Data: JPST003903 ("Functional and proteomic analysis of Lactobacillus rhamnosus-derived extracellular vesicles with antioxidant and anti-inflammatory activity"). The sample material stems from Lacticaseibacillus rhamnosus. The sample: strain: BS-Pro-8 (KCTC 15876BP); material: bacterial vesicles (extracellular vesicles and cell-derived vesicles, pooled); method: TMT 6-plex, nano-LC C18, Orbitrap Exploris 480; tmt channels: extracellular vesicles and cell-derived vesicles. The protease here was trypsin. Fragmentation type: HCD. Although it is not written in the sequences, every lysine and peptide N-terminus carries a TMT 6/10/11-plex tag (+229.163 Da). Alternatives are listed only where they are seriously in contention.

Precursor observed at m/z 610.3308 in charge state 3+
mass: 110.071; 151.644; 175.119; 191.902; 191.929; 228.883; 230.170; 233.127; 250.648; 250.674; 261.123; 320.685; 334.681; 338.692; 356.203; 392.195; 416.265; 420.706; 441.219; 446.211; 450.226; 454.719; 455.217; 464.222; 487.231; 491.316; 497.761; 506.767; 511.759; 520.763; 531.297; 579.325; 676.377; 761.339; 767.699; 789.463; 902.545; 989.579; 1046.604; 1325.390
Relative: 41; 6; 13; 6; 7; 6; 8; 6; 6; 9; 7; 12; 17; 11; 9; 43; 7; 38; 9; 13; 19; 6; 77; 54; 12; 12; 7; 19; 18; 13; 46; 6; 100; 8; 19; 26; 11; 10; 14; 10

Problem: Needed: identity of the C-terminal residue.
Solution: R (arginine).

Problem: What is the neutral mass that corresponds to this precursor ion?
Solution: 1827.971 Da; that is (m/z − 1.00728) times 3.

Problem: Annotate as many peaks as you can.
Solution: y1 175.119 | y4 579.325 | y5 676.377 | y5^2 338.692 | y6 789.463 | y7 902.545 | y8 989.579 | y9 1046.604 | b3 531.297 | b4^2 334.681 | b5^2 392.195 | b6^2 420.706 | b7^2 464.222 | b8^2 520.763 | b7-18^2 455.217 | b8-18^2 511.759 | int(PY-28) 233.127 | int(PY) 261.123 | immonium H 110.071 | whole tag 230.170

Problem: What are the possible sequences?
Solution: SVDHDGSLLPYLQR
Certainty: confident

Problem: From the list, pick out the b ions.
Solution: b3, b4, b5, b6, b7 and b8.

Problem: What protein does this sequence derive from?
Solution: Aldo/keto reductase (HWN39_08415, A0A179YFC4), residues 205 to 218; number of other genes with the same peptide: 3.